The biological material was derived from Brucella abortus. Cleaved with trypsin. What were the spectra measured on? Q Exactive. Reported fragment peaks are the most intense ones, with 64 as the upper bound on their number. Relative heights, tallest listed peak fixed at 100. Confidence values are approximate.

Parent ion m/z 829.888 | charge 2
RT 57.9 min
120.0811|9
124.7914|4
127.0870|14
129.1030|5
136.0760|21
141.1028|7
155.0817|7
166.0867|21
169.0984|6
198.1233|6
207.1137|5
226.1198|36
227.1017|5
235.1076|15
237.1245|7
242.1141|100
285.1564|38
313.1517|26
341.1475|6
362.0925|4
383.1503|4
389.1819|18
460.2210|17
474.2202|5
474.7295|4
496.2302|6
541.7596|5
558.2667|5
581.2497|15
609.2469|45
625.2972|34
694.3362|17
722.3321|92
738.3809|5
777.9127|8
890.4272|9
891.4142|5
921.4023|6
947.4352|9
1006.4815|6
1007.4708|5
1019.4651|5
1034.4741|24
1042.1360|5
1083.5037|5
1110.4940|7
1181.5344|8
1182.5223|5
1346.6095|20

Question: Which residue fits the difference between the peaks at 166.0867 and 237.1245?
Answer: That is a gap of 71.0378, so it matches alanine (A) (residue mass 71.0371).

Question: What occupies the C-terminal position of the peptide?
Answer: F, that is, phenylalanine.

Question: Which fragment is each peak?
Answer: 166.09 [y1] | 237.12 [y2] | 625.30 [y5] | 738.38 [y6] | 1006.48 [y8] | 1346.61 [y11] | 242.11 [b3] | 313.15 [b4] | 921.40 [b9] | 1034.47 [b10] | 285.16 [a4] | 226.12 [internal GPA] | 341.15 [internal PEN] | 383.15 [internal NMH] | 389.18 [internal PQY] | 460.22 [internal PQYA] | 609.25 [internal PENMH] | 722.33 [internal PENMHI] | 120.08 [immonium F] | 136.08 [immonium Y]

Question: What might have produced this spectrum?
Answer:
  SGPAPENMHIPQYAF	secure, 99%

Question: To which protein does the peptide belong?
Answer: Ubiquinol-cytochrome c reductase iron-sulfur subunit (BruAb1_1532, F8WJT4), residues 164 to 178.

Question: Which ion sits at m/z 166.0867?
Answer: The peak at m/z 166.0867 is assigned to y1, which represents the last residue (F), charge 1+.

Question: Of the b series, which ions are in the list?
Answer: b3, b4, b9 and b10.

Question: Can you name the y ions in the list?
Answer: y1, y2, y5, y6, y8 and y11.